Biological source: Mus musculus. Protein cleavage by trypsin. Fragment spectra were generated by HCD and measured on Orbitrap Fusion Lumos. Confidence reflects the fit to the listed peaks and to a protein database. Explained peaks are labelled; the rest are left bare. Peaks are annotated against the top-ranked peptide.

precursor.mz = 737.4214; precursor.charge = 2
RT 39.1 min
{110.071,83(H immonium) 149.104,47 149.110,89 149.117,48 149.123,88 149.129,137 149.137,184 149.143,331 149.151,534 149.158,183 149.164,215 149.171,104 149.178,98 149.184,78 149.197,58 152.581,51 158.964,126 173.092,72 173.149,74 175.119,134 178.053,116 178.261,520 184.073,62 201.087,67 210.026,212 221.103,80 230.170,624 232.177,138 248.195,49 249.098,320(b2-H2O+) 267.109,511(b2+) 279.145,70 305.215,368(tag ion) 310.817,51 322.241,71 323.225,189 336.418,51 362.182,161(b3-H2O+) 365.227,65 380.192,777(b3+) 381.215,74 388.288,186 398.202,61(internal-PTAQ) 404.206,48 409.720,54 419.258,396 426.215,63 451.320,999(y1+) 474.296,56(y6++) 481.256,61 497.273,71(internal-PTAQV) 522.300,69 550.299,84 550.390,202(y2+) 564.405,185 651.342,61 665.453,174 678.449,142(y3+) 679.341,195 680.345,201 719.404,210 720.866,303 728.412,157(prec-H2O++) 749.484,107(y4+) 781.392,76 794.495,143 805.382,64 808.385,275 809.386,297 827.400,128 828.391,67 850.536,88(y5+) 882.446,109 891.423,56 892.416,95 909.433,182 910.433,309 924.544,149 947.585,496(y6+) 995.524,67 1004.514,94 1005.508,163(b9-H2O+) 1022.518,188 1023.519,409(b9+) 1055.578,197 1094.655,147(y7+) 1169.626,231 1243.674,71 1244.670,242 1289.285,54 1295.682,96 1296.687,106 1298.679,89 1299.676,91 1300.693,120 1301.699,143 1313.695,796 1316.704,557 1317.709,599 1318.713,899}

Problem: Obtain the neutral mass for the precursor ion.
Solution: A neutral mass of 1472.828 Da follows from (m/z − 1.00728) × 2.

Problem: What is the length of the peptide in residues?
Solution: Peptide length = 10 residues.

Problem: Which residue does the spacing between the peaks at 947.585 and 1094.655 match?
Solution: Delta = 147.070; match: phenylalanine (F) (residue mass 147.068).

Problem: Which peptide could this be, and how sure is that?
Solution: EHLFPTAQVK[TMTpro]
P(correct): 99%